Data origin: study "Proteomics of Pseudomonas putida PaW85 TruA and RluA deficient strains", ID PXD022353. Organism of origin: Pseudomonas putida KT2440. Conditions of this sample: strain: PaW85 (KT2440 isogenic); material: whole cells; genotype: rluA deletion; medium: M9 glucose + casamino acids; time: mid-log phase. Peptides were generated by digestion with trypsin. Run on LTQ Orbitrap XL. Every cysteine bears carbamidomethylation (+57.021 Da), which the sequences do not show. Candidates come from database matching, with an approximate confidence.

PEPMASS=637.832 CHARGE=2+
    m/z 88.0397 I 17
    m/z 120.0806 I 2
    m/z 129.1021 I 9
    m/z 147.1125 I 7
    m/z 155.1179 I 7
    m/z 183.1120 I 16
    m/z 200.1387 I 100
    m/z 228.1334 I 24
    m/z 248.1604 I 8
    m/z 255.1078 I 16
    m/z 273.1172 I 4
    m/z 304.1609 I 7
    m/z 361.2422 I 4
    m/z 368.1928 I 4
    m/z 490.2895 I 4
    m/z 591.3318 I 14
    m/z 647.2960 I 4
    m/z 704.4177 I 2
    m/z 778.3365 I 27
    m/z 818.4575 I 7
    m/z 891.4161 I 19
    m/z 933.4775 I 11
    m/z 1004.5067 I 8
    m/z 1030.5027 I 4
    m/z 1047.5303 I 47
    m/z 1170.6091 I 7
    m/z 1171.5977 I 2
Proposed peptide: NLNDNLTELTK
Confidence: secure, 99%
Elemental formula: C53H91N15O21; Source protein: Flagellar hook-associated protein 2 (fliD, Q88ES7); Position in protein: 391-401; Protein's organism: Pseudomonas putida; Observed mass: 1273.649 Da; Order not fixed by the main ion series: N1-L2
Fragment ions:
- 147.1125: y1
- 248.1604: y2
- 361.2422: y3
- 490.2895: y4
- 591.3318: y5
- 704.4177: y6
- 818.4575: y7
- 933.4775: y8
- 1047.5303: y9
- 228.1334: b2
- 129.1021: y1-H2O
- 1030.5027: y9-NH3
- 200.1387: a2
- 88.0397: immonium D
Likely also present: NGTLIMIDDER (2+, m/z 638.81): b3 273.1172, y2 304.1609, y5 647.2960, y6 778.3365, y7 891.4161, y8 1004.5067